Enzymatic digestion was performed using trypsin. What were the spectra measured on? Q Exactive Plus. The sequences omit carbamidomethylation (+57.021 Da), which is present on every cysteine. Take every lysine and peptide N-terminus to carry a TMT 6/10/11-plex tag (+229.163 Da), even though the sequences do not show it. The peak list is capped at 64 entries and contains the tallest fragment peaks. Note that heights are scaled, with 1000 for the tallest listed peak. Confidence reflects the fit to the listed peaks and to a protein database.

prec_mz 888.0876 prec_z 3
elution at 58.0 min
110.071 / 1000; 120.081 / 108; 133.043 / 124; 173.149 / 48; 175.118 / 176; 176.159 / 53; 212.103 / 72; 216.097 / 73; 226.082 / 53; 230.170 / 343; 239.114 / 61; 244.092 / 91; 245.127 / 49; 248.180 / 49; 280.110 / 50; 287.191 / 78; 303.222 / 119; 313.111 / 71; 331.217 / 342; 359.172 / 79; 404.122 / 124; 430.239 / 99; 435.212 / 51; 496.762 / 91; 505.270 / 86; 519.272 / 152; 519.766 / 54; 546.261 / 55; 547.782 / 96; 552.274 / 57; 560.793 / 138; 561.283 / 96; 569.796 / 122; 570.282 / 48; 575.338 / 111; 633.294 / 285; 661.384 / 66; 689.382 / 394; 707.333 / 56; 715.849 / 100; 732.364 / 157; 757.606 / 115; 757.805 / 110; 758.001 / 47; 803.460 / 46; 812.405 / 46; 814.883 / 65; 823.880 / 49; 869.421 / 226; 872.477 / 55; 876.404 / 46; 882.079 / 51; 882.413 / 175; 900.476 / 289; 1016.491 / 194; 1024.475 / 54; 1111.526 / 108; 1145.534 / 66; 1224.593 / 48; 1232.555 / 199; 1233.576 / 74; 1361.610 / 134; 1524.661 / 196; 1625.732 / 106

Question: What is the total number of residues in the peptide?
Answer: It contains 20 residues.

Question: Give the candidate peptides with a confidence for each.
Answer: TPFNPNHTYESEFHVSQNER
Chance of being right: 0.99

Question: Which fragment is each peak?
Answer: 110.07 (immonium H); 120.08 (immonium F); 175.12 (y_1); 212.10 (int. NP); 216.10 (int. SQ); 226.08 (int. NE-H2O); 230.17 (cleaved tag); 239.11 (int. HT); 244.09 (int. NE); 245.13 (int. PF); 303.22 (a_1); 331.22 (b_1); 359.17 (int. PFN); 435.21 (y_7(2+)); 519.27 (b_7(2+)); 546.26 (y_4); 560.79 (b_8-H2O(2+)); 561.28 (b_8-NH3(2+)); 569.80 (b_8(2+)); 575.34 (b_3); 633.29 (y_5); 661.38 (a_4); 689.38 (b_4); 707.33 (b_10-NH3(2+)); 715.85 (b_10(2+)); 732.36 (y_6); 814.88 (b_12-H2O(2+)); 823.88 (b_12(2+)); 869.42 (y_7); 872.48 (a_6); 882.08 (precursor-H2O(3+)); 882.41 (precursor-NH3(3+)); 900.48 (b_6); 1016.49 (y_8); 1145.53 (y_9); 1232.56 (y_10); 1361.61 (y_11); 1524.66 (y_12); 1625.73 (y_13)

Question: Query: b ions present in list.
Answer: b1, b3, b4, b6, b7, b8, b10 and b12.

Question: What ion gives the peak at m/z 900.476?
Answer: The ion at m/z 900.476 is b_6, corresponding to the first 6 residues (TPFNPN), charge 1+.

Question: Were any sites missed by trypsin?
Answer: No.